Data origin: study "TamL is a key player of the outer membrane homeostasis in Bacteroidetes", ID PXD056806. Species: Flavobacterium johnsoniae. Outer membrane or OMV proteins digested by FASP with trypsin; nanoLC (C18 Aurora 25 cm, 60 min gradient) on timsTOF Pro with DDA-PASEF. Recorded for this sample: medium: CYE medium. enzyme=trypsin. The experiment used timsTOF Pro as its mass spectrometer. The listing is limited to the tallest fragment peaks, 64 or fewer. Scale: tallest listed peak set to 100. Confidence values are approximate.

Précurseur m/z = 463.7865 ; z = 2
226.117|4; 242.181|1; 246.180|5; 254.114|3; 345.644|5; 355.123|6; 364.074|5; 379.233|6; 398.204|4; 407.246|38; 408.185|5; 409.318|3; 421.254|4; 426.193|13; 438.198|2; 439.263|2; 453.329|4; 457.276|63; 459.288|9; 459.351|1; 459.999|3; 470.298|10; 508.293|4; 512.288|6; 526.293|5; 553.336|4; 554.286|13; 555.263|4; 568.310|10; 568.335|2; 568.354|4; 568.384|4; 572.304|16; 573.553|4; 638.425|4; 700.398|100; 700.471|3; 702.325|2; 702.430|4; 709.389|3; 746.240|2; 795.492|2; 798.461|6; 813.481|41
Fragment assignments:
y2: 246.180
y4: 457.276
y5: 572.304
y6: 700.398
y7: 813.481
y7^2: 407.246
b4: 470.298
y4-H2O: 439.263
y5-H2O: 554.286
Best match: ILKDPNVK [0.99]
Elemental formula: C42H75N11O12; Precursor error: -1.3 ppm; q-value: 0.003; Taxon: Flavobacterium johnsoniae; Measured neutral mass: 925.558 Da; Residues whose order the peaks leave open: P5-N6, V7-K8